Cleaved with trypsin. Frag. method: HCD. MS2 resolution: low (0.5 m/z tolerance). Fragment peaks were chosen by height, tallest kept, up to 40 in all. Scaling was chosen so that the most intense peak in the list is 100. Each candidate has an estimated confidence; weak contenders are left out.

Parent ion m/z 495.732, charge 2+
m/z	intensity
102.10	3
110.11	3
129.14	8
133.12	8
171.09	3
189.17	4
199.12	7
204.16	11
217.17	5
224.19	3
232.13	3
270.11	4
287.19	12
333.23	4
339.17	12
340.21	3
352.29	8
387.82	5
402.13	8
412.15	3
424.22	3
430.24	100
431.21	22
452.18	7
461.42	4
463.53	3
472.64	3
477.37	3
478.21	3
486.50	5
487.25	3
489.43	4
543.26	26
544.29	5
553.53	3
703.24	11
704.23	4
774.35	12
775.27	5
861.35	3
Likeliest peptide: ESAC[Carbamidomethyl]LPEK[Carbamidomethyl] (prob. 40%) / ESAC[Carbamidomethyl]LPE[Carbamidomethyl]K (prob. 35%) / other (prob. 25%)
Measured neutral mass: 989.449 Da
Annotation (top candidate):
204.16 → y1
333.23 → y2
430.24 → y3
703.24 → y5
352.29 → y5^2+
774.35 → y6
387.82 → y6^2+
861.35 → y7
217.17 → b2
412.15 → y3-H2O
199.12 → b2-H2O
270.11 → b3-H2O
102.10 → a1
189.17 → a2
543.26 → y4 or b5-H2O
431.21 → y3 iso1
704.23 → y5 iso1
775.27 → y6 iso1